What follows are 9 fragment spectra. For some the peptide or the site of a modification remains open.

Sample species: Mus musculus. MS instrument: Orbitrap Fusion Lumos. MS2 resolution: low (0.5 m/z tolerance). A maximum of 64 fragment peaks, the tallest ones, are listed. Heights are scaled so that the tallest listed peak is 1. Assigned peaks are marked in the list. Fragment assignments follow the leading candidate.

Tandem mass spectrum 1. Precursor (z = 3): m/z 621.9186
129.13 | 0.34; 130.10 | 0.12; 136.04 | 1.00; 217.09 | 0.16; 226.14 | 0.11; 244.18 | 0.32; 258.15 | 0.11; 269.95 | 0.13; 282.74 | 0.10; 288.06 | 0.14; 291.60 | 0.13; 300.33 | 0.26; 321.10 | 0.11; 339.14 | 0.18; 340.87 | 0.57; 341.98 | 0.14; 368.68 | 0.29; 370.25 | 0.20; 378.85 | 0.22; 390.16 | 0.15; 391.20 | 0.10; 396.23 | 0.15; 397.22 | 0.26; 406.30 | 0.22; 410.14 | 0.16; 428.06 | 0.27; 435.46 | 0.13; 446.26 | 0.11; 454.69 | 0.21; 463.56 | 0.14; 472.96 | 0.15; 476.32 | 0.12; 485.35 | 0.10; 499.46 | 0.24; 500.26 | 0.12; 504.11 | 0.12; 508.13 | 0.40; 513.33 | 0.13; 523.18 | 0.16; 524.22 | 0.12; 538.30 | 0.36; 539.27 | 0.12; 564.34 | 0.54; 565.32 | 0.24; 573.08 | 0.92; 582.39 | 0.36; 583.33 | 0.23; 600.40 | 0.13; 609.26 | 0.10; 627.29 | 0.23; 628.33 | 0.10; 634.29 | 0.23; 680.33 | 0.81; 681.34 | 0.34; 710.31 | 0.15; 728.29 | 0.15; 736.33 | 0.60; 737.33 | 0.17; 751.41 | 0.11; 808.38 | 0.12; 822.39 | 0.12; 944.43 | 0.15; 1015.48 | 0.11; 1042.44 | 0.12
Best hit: unknown
Precursor neutral mass: 1862.734 Da

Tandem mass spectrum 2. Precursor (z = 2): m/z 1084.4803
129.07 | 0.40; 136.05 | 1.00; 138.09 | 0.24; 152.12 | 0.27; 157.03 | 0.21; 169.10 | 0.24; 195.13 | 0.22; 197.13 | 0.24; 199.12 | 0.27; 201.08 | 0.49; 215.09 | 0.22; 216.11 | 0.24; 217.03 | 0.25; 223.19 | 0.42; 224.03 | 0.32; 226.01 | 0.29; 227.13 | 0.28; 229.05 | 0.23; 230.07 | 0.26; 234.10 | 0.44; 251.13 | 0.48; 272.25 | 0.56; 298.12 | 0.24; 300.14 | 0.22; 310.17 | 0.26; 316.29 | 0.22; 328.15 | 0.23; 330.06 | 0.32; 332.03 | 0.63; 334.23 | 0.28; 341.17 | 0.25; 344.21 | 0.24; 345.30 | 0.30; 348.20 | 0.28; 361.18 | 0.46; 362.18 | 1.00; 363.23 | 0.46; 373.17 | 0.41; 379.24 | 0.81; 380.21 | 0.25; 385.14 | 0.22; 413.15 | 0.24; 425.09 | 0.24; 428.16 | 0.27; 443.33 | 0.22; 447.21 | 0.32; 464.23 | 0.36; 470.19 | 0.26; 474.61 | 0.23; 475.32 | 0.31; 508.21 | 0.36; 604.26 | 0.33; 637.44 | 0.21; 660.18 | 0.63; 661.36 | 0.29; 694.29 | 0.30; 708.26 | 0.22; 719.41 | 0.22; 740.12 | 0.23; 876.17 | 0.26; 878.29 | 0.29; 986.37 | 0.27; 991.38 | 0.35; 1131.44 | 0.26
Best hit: unassigned
Precursor neutral mass: 2166.946 Da

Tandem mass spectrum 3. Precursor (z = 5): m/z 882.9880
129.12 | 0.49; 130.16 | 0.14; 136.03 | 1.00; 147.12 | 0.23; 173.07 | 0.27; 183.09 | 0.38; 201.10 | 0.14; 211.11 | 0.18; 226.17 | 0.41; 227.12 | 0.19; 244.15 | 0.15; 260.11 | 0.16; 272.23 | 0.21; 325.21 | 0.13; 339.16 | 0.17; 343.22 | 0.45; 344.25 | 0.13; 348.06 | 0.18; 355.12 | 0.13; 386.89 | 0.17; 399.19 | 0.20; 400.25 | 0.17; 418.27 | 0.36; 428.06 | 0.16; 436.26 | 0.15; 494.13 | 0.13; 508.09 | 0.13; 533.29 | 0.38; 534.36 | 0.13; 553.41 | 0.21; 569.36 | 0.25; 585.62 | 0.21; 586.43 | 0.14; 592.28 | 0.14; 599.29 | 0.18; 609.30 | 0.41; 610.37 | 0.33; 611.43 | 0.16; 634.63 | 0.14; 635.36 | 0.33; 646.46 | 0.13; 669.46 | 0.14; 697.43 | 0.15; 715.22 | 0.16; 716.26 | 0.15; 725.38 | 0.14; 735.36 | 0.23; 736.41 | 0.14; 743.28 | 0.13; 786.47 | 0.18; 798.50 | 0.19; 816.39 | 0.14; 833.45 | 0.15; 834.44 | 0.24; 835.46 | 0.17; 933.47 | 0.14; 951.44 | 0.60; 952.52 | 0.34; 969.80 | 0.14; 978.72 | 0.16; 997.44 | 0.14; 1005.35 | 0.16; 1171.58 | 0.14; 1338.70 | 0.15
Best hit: unidentified
Precursor neutral mass: 4409.904 Da

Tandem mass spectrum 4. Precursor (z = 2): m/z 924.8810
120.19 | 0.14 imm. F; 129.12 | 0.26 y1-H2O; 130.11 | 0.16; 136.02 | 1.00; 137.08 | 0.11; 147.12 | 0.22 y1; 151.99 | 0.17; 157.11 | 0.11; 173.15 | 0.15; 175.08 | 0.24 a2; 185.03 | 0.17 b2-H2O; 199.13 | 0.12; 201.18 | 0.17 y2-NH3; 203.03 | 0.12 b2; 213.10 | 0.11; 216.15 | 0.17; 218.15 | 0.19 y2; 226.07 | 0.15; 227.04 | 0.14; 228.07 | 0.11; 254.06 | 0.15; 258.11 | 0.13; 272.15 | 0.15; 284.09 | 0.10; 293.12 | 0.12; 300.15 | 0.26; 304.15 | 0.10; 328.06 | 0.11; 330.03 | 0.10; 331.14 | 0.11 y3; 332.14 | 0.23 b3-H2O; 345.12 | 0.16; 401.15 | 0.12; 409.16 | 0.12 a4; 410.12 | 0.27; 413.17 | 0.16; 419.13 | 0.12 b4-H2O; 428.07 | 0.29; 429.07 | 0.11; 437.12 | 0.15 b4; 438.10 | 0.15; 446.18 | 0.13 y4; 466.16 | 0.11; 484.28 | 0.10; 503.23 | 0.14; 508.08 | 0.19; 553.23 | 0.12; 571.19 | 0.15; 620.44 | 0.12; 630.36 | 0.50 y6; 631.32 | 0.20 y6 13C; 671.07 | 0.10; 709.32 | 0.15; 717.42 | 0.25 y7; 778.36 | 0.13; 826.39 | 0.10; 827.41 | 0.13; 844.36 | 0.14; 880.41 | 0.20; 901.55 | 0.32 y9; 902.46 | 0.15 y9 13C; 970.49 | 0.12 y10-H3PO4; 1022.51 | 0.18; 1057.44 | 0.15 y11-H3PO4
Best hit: DSFSQESS[Phospho]PSSPSDLAK
Certainty: 80%
Next best: DSFSQES[Phospho]SPSSPSDLAK, probability 15%
The peaks do not settle the modification site.
Taxon: Mus musculus | Precursor neutral mass: 1847.747 Da

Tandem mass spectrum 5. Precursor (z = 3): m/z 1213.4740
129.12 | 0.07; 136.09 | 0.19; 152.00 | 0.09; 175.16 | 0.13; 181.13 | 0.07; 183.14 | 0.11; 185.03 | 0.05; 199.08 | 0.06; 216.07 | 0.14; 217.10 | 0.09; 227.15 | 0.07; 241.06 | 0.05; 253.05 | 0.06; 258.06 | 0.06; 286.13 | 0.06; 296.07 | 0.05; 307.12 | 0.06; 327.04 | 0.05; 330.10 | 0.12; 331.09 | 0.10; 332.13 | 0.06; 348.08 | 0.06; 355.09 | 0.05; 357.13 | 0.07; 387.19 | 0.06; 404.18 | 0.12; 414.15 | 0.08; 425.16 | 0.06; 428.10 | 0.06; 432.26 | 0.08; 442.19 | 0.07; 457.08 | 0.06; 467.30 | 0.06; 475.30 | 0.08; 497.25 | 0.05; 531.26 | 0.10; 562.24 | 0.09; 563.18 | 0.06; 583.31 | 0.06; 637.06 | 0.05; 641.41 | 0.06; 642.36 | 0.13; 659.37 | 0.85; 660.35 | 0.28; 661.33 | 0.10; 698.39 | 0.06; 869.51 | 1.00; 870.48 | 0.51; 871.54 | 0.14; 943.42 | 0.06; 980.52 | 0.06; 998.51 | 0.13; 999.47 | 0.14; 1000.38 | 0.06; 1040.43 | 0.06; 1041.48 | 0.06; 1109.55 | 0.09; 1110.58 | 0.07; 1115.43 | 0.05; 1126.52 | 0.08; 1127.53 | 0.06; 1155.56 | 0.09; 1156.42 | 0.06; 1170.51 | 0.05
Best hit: no reliable match
Precursor neutral mass: 3637.400 Da

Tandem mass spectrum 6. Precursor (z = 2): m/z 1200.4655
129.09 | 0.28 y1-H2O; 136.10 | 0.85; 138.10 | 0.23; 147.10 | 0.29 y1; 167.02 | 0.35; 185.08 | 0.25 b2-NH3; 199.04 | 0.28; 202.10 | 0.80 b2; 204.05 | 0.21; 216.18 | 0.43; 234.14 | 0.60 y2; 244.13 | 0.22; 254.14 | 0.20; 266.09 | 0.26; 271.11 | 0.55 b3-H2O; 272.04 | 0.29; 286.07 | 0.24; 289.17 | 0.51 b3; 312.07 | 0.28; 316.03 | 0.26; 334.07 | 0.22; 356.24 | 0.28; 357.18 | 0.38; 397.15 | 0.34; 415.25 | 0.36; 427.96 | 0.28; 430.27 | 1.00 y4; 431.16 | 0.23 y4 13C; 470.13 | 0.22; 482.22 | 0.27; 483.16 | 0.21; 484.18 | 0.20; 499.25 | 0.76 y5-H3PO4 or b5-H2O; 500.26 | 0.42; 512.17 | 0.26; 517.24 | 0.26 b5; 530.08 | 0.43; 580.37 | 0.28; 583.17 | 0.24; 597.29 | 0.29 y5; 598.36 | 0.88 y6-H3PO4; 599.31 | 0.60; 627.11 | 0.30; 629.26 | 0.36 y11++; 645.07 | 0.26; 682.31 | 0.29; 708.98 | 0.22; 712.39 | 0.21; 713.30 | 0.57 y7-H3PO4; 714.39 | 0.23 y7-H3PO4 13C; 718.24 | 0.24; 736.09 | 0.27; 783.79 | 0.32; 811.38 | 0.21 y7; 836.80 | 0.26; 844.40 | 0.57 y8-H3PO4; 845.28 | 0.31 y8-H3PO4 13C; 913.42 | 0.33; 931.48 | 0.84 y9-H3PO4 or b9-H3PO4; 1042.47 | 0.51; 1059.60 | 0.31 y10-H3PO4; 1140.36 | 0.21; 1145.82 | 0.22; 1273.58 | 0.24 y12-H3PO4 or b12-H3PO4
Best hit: SNSLDDS[Phospho]TEDVQSMDVS[Phospho]PVSK
Certainty: 65%
Next best: SNSLDDST[Phospho]EDVQSMDVS[Phospho]PVSK, probability 30%
The peaks do not settle the modification site.
Taxon: Mus musculus | Precursor neutral mass: 2398.916 Da

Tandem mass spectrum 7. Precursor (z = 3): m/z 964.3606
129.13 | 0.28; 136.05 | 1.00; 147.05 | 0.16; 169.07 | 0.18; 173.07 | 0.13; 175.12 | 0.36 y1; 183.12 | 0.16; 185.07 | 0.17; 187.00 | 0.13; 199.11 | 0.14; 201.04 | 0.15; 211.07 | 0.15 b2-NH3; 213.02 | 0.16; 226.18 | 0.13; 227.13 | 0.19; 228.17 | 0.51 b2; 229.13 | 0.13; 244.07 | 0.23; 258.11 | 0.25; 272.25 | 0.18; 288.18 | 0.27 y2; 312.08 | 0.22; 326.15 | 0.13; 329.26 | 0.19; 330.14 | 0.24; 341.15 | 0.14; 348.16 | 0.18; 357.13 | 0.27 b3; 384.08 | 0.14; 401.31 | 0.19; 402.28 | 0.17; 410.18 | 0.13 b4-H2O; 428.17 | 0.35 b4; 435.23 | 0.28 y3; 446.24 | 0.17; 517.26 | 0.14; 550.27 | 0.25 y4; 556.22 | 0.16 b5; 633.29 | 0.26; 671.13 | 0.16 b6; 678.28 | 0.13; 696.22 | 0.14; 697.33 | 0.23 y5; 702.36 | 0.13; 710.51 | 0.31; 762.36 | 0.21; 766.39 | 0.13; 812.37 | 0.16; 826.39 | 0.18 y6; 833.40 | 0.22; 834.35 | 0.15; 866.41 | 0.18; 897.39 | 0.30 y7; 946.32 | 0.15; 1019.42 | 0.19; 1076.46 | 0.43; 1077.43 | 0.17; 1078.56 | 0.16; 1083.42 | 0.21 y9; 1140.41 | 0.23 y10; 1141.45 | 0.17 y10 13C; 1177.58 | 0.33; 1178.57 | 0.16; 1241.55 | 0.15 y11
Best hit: VQEAQDS[Phospho]DS[Phospho]DTEGGATGGEAEM[Oxidation]DFLR
Certainty: 35%
Next best: VQEAQDSDS[Phospho]DT[Phospho]EGGATGGEAEM[Oxidation]DFLR, probability 30%; VQEAQDS[Phospho]DSDT[Phospho]EGGATGGEAEM[Oxidation]DFLR, probability 20%
The peaks do not settle the modification site.
Taxon: Mus musculus | Precursor neutral mass: 2890.060 Da

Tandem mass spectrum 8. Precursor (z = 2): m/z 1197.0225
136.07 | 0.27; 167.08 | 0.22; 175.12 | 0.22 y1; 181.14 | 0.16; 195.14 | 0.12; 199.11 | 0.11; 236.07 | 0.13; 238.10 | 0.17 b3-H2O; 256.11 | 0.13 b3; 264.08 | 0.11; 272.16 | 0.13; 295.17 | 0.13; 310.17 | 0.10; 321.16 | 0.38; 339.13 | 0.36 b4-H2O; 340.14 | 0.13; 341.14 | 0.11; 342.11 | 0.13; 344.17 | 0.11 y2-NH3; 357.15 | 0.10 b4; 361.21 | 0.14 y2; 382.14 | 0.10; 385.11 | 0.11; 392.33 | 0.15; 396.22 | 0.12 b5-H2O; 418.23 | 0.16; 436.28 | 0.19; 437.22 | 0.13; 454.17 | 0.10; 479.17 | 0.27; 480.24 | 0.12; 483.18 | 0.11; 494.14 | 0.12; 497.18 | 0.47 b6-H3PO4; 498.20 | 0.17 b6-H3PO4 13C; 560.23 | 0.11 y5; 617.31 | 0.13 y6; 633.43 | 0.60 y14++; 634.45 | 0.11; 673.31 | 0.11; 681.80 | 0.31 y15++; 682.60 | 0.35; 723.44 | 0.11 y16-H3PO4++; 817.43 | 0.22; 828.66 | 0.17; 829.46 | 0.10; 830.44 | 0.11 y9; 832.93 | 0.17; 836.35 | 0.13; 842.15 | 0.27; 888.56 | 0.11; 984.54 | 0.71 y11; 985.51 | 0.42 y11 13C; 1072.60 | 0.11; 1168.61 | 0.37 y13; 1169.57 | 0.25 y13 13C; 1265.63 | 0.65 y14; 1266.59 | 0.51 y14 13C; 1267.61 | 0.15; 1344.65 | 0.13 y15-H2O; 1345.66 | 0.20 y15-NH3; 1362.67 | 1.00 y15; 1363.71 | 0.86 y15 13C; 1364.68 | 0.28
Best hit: ASPTGT[Phospho]PGTT[Phospho]PPPSPGGGVGGAAWR
Certainty: 45%
Next best: AS[Phospho]PTGTPGTT[Phospho]PPPSPGGGVGGAAWR, probability 20%; ASPTGTPGT[Phospho]T[Phospho]PPPSPGGGVGGAAWR, probability 15%; ASPT[Phospho]GTPGTT[Phospho]PPPSPGGGVGGAAWR, probability 5%
The peaks do not settle the modification site.
Taxon: Mus musculus | Precursor neutral mass: 2392.030 Da

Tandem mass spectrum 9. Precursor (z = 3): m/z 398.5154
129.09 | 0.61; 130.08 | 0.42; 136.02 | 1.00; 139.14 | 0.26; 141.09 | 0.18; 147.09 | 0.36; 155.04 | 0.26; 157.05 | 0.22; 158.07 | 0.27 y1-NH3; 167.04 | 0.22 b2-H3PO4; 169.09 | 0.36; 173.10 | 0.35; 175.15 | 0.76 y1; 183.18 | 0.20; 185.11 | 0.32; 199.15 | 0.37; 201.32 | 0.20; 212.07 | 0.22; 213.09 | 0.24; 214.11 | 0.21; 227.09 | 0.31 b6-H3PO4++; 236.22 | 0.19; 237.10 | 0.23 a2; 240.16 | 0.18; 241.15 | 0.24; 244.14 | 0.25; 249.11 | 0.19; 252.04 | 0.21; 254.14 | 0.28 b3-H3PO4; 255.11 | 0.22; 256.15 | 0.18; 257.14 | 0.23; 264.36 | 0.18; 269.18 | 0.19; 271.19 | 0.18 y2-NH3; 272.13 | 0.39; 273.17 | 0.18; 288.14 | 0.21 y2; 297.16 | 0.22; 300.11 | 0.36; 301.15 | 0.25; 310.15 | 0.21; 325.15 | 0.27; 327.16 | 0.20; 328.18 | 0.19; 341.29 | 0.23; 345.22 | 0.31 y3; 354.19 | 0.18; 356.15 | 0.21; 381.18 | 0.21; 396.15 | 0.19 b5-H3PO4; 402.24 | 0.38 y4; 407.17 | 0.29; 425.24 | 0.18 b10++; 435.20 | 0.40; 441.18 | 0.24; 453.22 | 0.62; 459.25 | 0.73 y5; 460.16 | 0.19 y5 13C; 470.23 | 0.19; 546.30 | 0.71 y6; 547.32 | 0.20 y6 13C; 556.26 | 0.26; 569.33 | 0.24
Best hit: S[Phospho]PSAAGPSGGGLR
Certainty: 70%
Next best: SPS[Phospho]AAGPSGGGLR, probability 25%
The peaks do not settle the modification site.
Taxon: Mus musculus | Precursor neutral mass: 1192.524 Da